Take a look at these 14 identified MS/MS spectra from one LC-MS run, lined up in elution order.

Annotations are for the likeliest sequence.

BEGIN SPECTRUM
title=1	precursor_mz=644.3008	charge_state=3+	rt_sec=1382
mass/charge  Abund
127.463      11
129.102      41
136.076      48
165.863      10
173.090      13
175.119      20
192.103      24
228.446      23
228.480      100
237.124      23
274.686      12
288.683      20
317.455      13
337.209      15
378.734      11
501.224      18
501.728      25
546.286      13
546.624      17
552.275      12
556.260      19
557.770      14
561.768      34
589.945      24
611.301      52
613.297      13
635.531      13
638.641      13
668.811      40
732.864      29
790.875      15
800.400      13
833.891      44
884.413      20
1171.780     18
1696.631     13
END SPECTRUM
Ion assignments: y1 at 175.119; y9++ at 561.768; y10++ at 611.301; y11++ at 668.811; y12++ at 732.864; y14++ at 833.891; y14+++ at 556.260; y15++ at 884.413; y15+++ at 589.945; a2 at 237.124; imm Y at 136.076
Best match: YTSDKDVPSERNNYSR, very likely
Precursor mass error: -0.6 ppm; Residues whose order the peaks leave open: S3-D4, P8-S15

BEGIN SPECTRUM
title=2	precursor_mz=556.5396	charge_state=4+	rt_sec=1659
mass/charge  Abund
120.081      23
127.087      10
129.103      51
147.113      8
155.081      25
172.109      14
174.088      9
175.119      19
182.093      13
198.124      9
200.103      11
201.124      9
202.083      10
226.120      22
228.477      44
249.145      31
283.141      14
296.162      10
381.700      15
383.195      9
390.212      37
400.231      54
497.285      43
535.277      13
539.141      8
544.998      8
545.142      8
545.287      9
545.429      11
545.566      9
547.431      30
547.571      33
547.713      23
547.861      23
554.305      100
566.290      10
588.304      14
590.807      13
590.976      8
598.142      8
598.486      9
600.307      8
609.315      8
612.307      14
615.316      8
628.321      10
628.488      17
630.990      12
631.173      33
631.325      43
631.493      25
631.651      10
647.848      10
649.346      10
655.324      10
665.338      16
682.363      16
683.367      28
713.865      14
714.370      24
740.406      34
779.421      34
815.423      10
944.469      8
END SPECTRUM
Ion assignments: y1 at 175.119; y4 at 400.231; y5 at 497.285; y5++ at 249.145; y6 at 554.305; y7 at 682.363; y8 at 779.421; y8++ at 390.212; b2 at 200.103; y7-NH3 at 665.338; y8-NH3++ at 381.700; b2-H2O at 182.093; b3-NH3 at 296.162; b4-NH3 at 383.195; b13-H2O++ at 649.346; b14-H2O++ at 713.865; a2 at 172.109; PAG internal at 226.120; PQG internal at 283.141; b14-H2O++ M+1 at 714.370
Best match: QALSTETGKGKDVEPQGPPAGR, very likely
Precursor mass error: +0.1 ppm; Residues whose order the peaks leave open: Q1-A2, L3-E14, P19-G21

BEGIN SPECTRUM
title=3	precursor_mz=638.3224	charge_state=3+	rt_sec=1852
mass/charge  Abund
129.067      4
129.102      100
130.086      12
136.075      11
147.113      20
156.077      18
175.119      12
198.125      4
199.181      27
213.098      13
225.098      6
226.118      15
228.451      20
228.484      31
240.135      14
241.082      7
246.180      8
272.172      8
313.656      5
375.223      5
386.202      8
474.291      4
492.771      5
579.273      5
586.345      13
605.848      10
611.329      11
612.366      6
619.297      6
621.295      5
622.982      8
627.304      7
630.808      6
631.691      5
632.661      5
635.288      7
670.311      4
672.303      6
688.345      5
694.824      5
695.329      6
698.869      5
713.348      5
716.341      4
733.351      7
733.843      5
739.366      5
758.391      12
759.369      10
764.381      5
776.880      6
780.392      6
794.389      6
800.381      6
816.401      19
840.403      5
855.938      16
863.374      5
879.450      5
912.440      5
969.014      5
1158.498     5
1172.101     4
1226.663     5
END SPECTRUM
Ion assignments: y1 at 156.077; y2 at 213.098; y5++ at 313.656; y6 at 713.348; y7 at 800.381; b8++ at 492.771; b13++ at 794.389; b15++ at 879.450; y6-H2O at 695.329; imm Y at 136.075
Best match: NTLRLEKEESSHYIGH, very likely
Precursor mass error: +0.8 ppm; Residues whose order the peaks leave open: N1-E8, H12-Y13

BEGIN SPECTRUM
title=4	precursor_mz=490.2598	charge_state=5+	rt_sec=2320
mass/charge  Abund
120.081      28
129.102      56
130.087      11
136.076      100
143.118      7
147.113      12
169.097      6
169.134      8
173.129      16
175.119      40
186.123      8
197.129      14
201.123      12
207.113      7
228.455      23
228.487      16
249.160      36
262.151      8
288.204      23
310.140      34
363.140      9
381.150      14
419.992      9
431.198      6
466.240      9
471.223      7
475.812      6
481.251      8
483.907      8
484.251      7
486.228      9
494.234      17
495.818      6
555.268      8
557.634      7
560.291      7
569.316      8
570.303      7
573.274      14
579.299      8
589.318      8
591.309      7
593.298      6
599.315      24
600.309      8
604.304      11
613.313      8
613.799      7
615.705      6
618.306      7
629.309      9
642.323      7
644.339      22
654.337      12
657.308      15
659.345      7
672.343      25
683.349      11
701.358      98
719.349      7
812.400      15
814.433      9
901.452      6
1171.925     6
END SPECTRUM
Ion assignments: y1 at 175.119; y2 at 262.151; y5 at 569.316; y6 at 683.349; y6+++ at 228.455; y7 at 812.400; y11++ at 613.313; y16+++ at 579.299; b4 at 486.228; b5 at 599.315; y11-H2O++ at 604.304; b2-H2O++ at 120.081
Best match: KQNDIIPGKNNLSNVENGHLSR, very likely
Precursor mass error: -2.1 ppm; Residues whose order the peaks leave open: K1-D4, P7-N11, L12-V15, G18-L20

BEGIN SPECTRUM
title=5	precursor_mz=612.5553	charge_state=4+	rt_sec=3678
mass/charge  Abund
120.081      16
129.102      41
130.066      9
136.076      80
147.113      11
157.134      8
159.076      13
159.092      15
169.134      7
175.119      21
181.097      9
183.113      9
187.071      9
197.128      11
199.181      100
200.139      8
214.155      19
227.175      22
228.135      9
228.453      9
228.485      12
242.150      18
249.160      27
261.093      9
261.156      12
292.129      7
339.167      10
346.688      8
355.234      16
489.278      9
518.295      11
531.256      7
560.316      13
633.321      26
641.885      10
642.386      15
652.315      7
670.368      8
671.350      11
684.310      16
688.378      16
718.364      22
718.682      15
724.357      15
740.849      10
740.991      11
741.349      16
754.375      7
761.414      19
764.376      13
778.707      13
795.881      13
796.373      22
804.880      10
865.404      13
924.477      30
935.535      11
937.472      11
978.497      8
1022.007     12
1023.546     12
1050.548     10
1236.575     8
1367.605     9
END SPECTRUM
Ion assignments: y1 at 175.119; y5 at 633.321; y6 at 761.414; y7 at 924.477; y8 at 1023.546; y16++ at 1022.007; y17+++ at 724.357; y18+++ at 778.707; a2 at 249.160; imm Y at 136.076; imm W at 159.092
Best match: IYQDAYRAEWQVYKEEISR, very likely
Precursor mass error: +0.2 ppm; Residues whose order the peaks leave open: D4-Q11, E15-S18
Likely co-fragmented peptide: LIQLMEEIM(+15.99)AEKENK/3 at m/z 612.31, with y1 at 147.113; b2 at 227.175; y2 at 261.156; b3 at 355.234; y4 at 518.295; y7 at 865.404; y8 at 978.497; y10 at 1236.575

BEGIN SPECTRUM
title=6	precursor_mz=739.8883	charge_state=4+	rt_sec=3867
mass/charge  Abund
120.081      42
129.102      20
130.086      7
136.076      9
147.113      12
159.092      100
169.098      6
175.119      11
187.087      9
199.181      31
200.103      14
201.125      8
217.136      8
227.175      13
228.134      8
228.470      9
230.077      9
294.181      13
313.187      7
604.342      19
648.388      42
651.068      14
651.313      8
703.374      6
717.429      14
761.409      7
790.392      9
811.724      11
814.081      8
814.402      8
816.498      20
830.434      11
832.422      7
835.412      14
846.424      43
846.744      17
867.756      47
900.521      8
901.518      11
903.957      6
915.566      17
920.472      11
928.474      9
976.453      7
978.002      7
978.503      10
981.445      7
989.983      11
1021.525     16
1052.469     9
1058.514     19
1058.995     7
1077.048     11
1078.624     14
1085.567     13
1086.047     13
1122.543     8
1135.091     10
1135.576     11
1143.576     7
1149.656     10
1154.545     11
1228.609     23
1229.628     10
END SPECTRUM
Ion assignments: y1 at 175.119; y6 at 703.374; y7 at 832.422; y11 at 1228.609; y16++ at 928.474; y17++ at 978.002; y18++ at 1021.525; y19++ at 1085.567; y20++ at 1135.091; b2 at 227.175; y7-H2O at 814.402; y19-NH3++ at 1077.048; a2 at 199.181; y17++ M+1 at 978.503
Best match: LLSTCGLVQSVELQEKPDLAESPKESR, very likely
Precursor mass error: +0.6 ppm; Residues whose order the peaks leave open: S3-L7, E12-K16, P17-A20, S22-S26
Likely co-fragmented peptide: ISQAYVVLGSATLR/2 at m/z 739.42, with b2 at 201.125; y6 at 604.342; y7 at 717.429; y8 at 816.498; y9 at 915.566; y10 at 1078.624; y11 at 1149.656

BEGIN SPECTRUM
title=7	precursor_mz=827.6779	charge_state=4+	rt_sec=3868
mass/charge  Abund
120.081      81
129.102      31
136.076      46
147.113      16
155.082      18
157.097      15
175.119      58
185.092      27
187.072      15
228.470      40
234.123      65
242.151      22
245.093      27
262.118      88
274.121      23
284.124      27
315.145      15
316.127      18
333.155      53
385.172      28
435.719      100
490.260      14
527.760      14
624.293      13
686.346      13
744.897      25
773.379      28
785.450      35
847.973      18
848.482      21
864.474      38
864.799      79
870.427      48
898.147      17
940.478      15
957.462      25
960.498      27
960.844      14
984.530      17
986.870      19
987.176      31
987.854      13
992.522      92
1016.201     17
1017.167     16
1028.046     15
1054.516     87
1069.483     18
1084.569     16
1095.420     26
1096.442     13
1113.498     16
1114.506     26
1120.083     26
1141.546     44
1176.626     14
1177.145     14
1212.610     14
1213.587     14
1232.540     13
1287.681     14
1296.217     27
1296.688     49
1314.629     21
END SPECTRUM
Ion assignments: y1 at 175.119; y14++ at 847.973; y19++ at 1084.569; y20++ at 1120.083; y21++ at 1176.626; y24+++ at 864.474; y25+++ at 898.147; y28+++ at 992.522; y29+++ at 1016.201; b2 at 262.118; b3 at 333.155; y24-NH3++ at 1287.681; b2-NH3 at 245.093; b3-H2O at 315.145; b3-NH3 at 316.127; a2 at 234.123; PGE internal at 284.124; PGET internal at 385.172; imm F at 120.081; imm Y at 136.076; y14++ M+1 at 848.482
Best match: NFAPGETPAAIANSSGQPYQPLREVLPGNRR, very likely
Precursor mass error: -1.0 ppm; Residues whose order the peaks leave open: N1-F2, P4-E6, P8-A10, N13-Q17, P18-R30
Likely co-fragmented peptide: DASAQQDSYEFVSPSPPADVSER/3 at m/z 828.04, with b2 at 187.072; y4 at 490.260; y7 at 773.379; y8 at 870.427; y9 at 957.462; y10 at 1054.516; b10 at 1095.420; y11 at 1141.546

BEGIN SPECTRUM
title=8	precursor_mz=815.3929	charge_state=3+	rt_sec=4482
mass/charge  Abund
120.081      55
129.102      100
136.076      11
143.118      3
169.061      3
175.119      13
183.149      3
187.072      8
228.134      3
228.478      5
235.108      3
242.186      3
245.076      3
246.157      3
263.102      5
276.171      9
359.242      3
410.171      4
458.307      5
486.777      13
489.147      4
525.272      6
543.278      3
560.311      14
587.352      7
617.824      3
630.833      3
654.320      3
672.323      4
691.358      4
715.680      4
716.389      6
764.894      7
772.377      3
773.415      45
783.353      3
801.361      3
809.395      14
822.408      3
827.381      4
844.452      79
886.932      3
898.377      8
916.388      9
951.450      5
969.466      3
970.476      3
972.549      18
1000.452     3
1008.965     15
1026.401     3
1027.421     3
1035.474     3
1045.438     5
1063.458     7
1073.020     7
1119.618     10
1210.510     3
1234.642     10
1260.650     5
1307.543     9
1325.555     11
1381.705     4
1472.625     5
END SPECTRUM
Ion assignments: y1 at 175.119; y2 at 246.157; y3 at 359.242; y4 at 458.307; y5 at 587.352; y6 at 716.389; y7 at 773.415; y8 at 844.452; y9 at 972.549; y9++ at 486.777; y10 at 1119.618; y10++ at 560.311; y11 at 1234.642; y11++ at 617.824; y12 at 1381.705; y12++ at 691.358; y13++ at 764.894; y14++ at 822.408; y15++ at 886.932; y16++ at 951.450; y17++ at 1008.965; y18++ at 1073.020; y18+++ at 715.680; y20+++ at 772.377; b2 at 187.072; b5 at 543.278; b6 at 672.323; b7 at 801.361; b8 at 916.388; b9 at 1063.458; b11 at 1325.555; b12 at 1472.625; y17-NH3++ at 1000.452; b2-H2O at 169.061; b5-H2O at 525.272; b7-H2O at 783.353; b8-H2O at 898.377; b11-H2O at 1307.543; b14-H2O++ at 827.381; precursor-H2O+++ at 809.395; DF-CO internal at 235.108; LK internal at 242.186; DE internal at 245.076; DF internal at 263.102; FK internal at 276.171; DFF internal at 410.171; DEED internal at 489.147; imm F at 120.081
Best match: EGLKDEEDFFDFKAGEEVLAR, near certain
Precursor mass error: +1.0 ppm; Residues whose order the peaks leave open: none

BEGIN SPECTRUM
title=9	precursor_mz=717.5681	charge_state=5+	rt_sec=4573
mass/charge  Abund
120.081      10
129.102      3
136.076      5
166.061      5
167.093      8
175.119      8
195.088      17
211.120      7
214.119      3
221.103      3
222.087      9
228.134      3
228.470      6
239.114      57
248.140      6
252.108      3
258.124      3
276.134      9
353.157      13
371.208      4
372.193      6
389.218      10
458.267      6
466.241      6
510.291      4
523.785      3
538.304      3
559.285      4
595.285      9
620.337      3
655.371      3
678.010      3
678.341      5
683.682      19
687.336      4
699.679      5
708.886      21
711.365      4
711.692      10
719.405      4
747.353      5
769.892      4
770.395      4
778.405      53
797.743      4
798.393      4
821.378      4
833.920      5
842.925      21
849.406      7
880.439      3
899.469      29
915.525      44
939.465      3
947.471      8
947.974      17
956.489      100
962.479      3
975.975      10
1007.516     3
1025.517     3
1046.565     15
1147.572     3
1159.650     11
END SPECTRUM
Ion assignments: y1 at 175.119; y5 at 559.285; y14++ at 747.353; y16++ at 849.406; y18++ at 947.471; y19++ at 975.975; y20++ at 1025.517; y22++ at 1147.572; y23+++ at 797.743; b3 at 214.119; b8 at 655.371; b7-H2O at 538.304; imm F at 120.081; y18++ M+1 at 947.974
Best match: AAAAATVVPPMVGGPPFVGPVGFGPGDRSHLDSPEAR, very likely
Precursor mass error: -0.0 ppm; Residues whose order the peaks leave open: A4-V8, P9-G14, P16-F17, P20-V21, G22-F23, G24-D32, S33-A36
Likely co-fragmented peptide: QFIMPVVSAISSR/2 at m/z 717.89, with b2 at 276.134; b3 at 389.218; y6 at 620.337; y7 at 719.405; y9 at 915.525; y10 at 1046.565; y11 at 1159.650

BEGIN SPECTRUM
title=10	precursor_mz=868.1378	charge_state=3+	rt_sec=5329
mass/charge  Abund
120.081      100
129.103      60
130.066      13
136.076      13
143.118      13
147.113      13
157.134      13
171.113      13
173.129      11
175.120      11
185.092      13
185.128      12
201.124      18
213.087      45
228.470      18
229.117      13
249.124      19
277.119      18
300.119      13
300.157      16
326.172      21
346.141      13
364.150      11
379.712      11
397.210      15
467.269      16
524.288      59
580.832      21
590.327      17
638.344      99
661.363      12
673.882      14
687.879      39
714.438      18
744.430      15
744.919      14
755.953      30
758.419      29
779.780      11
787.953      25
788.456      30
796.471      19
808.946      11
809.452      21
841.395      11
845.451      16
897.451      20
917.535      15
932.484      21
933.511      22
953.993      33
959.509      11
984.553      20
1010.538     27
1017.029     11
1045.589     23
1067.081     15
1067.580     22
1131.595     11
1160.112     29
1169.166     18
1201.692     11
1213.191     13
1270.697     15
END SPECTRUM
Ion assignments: y1 at 175.120; y14++ at 897.451; y15++ at 953.993; y16++ at 1010.538; y17++ at 1067.081; y18++ at 1131.595; y19++ at 1160.112; b2 at 171.113; a2 at 143.118; y17++ M+1 at 1067.580
Best match: GLLGELILLQQQIQEHEEEARR, very likely
Precursor mass error: +1.6 ppm; Residues whose order the peaks leave open: G1-L2, L9-R21

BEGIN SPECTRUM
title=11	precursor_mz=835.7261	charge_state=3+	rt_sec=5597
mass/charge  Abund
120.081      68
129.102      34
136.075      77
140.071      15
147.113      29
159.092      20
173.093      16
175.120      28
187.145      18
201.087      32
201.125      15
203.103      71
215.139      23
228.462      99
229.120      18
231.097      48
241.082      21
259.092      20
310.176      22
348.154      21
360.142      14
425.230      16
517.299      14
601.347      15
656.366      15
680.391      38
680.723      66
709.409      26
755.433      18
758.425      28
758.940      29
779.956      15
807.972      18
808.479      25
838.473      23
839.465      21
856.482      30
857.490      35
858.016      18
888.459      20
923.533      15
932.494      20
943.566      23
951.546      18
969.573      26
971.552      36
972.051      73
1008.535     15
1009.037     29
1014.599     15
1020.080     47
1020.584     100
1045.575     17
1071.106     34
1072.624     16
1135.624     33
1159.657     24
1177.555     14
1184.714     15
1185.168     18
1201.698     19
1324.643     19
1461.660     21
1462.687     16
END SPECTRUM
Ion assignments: y1 at 147.113; y2 at 310.176; y9 at 1177.555; y11 at 1461.660; b2 at 231.097; b3 at 360.142; y1-H2O at 129.102; a2 at 203.103; imm F at 120.081; imm Y at 136.075
Best match: TEEEEISLIHFFGEEYLEYK, very likely
Precursor mass error: -2.8 ppm; Residues whose order the peaks leave open: T1-E2, E4-I9, H10-F11, F12-E18

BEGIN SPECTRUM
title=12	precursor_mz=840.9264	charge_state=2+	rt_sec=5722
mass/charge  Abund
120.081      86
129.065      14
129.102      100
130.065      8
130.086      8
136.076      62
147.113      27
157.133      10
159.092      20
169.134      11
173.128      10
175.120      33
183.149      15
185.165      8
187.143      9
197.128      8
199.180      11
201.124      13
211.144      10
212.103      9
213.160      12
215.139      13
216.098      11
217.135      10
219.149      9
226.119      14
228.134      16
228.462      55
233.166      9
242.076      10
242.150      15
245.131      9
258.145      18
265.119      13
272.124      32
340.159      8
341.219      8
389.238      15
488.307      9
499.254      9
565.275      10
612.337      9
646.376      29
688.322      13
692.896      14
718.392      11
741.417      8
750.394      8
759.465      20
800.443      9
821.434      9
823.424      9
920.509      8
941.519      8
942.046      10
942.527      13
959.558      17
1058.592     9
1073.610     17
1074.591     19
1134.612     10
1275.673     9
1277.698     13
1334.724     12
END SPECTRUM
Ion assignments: y1 at 147.113; y3 at 389.238; y4 at 488.307; y6 at 646.376; y7 at 759.465; y9 at 959.558; y10 at 1073.610; y12 at 1277.698; y13 at 1334.724; y1-H2O at 129.102; y1-NH3 at 130.086; y2-H2O at 258.145; b3-H2O at 242.076; imm F at 120.081
Best match: DSGSGGFNSLISAVLEK, near certain
Precursor mass error: +1.0 ppm; Residues whose order the peaks leave open: D1-S4, G6-F7, S9-L10, S12-A13, L15-E16

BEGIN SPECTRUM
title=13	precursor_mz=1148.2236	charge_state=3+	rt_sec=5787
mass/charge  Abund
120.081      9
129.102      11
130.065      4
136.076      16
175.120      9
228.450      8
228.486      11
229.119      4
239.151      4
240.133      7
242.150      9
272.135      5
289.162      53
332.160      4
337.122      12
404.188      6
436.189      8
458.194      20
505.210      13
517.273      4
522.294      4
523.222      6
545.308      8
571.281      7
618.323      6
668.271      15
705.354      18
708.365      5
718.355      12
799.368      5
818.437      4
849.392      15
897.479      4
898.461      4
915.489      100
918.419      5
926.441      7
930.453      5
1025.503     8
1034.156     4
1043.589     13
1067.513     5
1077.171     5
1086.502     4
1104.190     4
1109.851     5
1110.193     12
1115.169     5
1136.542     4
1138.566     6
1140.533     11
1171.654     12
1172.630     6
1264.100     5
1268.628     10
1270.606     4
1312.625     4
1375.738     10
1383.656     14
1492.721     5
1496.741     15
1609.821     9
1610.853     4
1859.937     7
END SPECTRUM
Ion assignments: y1 at 175.120; y2 at 289.162; y3 at 404.188; y4 at 517.273; y5 at 618.323; y6 at 705.354; y7 at 818.437; y8 at 915.489; y9 at 1043.589; y9++ at 522.294; y10 at 1171.654; y12 at 1375.738; b4 at 458.194; b5 at 571.281; b6 at 718.355; b7 at 849.392; b16++ at 926.441; y2-NH3 at 272.135; y8-H2O at 897.479; y8-NH3 at 898.461; DL internal at 229.119; IQ internal at 242.150; imm F at 120.081
Best match: RGEDLFMCMDIQLVEALCGFQKPISTLDNR, near certain
Precursor mass error: -1.8 ppm; Residues whose order the peaks leave open: R1-D4, C8-A16, L17-C18, G19-F20

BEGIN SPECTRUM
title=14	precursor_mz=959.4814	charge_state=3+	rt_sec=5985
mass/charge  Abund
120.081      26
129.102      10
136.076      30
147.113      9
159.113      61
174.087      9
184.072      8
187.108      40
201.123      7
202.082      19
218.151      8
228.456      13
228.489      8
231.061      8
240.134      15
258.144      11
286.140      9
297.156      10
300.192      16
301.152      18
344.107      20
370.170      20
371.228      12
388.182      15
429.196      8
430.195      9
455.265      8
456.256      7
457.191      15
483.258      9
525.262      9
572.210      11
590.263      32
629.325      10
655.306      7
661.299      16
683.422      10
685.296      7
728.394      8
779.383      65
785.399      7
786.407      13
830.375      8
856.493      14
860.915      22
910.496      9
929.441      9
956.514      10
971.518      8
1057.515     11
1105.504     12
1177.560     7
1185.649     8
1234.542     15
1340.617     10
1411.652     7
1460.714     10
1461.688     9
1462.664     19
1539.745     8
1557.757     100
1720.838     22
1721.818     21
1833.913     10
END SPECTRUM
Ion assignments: y1 at 147.113; y2 at 218.151; y5 at 629.325; y6 at 728.394; y7 at 856.493; y8 at 971.518; y10 at 1185.649; y13 at 1460.714; y14 at 1557.757; y14++ at 779.383; y15 at 1720.838; y15++ at 860.915; y16 at 1833.913; b2 at 187.108; b3 at 301.152; b4 at 388.182; b8 at 786.407; y1-H2O at 129.102; y2-NH3 at 201.123; y14-H2O at 1539.745; b4-H2O at 370.170; b5-H2O at 483.258; b7-H2O at 655.306; a2 at 159.113; NS-CO internal at 174.087; NS-H2O internal at 184.072; NS internal at 202.082; ASV-H2O internal at 240.134; ASV internal at 258.144; LDG internal at 286.140; SVL internal at 300.192; LASV internal at 371.228; NSLD internal at 430.195; imm F at 120.081; imm Y at 136.076
Best match: SVNSLDGLASVLYPGCDTLDKVFTYAK, near certain
Precursor mass error: -3.1 ppm; Residues whose order the peaks leave open: S1-V2, L5-L8, A9-V11, G15-D17, T18-L19, F23-Y25

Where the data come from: Sample from Homo sapiens. Pull-down of endogenously NeonGreen-tagged DNA polymerase theta (Polθ) from nuclear extracts of HEK-293T knock-in cells to identify its binding partners, compared with the same beads incubated in extracts of untagged parental HEK cells. The study addresses how Polθ repairs DNA double-strand breaks in mitosis and interacts with homologous recombination proteins; three independent experiments were analysed. The sample: strain: HEK-293T; material: nuclear extract; extract: mNeonGreen-Trap immunoprecipitation. The peptides result from digestion with trypsin. Precursors were fragmented using HCD; instrument: Orbitrap Exploris 480.